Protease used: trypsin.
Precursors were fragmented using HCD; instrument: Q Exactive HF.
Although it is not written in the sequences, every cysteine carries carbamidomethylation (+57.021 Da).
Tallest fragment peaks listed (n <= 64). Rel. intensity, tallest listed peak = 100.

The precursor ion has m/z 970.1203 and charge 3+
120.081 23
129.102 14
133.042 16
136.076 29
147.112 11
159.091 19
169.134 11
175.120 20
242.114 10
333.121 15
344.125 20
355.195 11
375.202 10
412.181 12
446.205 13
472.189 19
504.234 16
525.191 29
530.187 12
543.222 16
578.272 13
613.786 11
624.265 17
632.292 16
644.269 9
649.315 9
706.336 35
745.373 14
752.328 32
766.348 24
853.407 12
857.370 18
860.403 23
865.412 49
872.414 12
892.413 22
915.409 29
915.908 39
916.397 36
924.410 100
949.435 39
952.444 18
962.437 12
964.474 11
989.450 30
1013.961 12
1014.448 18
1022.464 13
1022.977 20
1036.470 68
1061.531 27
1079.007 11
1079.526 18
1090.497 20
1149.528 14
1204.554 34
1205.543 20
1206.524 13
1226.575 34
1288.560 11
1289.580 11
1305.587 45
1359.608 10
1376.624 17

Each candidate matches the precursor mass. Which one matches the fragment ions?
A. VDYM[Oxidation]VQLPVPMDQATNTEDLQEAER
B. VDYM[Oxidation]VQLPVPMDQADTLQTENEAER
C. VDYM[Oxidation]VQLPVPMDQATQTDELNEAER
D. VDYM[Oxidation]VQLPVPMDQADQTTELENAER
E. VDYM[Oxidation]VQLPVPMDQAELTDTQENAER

A fits best.

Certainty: confident, 99%
Peak assignments: 175.120 is y(1), 375.202 is y(3), 504.234 is y(4), 632.292 is y(5), 745.373 is y(6), 860.403 is y(7), 989.450 is y(8), 1090.497 is y(9), 1204.554 is y(10), 1305.587 is y(11), 1376.624 is y(12), 924.410 is y(16)++, 1022.464 is y(18)++, 1079.007 is y(19)++, 624.265 is b(5), 752.328 is b(6), 865.412 is b(7), 1061.531 is b(9), 1288.560 is y(11)-NH3, 1359.608 is y(12)-NH3, 915.409 is y(16)-H2O++, 915.908 is y(16)-NH3++, 1013.961 is y(18)-NH3++, 344.125 is PMD internal, 543.222 is PMDQA internal, 644.269 is PMDQAT internal, 136.076 is Y immonium